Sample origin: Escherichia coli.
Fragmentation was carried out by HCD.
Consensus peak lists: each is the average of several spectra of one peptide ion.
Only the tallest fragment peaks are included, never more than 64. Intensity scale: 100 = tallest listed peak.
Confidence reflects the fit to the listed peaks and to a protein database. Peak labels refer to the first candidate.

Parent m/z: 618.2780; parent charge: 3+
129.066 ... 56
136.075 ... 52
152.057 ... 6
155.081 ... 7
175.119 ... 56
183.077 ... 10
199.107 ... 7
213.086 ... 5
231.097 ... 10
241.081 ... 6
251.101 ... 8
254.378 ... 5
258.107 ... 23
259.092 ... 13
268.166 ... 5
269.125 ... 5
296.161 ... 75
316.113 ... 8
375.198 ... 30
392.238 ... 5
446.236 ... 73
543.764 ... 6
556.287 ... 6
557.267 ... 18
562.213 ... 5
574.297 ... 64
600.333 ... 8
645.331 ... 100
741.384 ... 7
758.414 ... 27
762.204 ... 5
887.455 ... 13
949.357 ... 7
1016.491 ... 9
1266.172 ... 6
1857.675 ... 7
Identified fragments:
y1 +R 175.12
y3 +AE 375.20
y4 +A 446.24
y5 +Q 574.30
y6 +A 645.33
y7 +I 758.41
y8 +E 887.46
y9 +E 1016.49
b2 +GA 129.07
b3 +E 258.11
y5-H2O 556.29
y5-NH3 557.27
y7-NH3 741.38
int. TE-H2O 213.09
int. TE 231.10
int. EE-H2O 241.08
int. EE 259.09
int. EAD 316.11
immonium Y 136.08
First choice: GAEADYTEEEIAQAAER, very strong
Elemental formula: C76H117N21O33; Species: Escherichia coli; Residues whose order the peaks leave open: G1-A2, A4-E8, A15-E16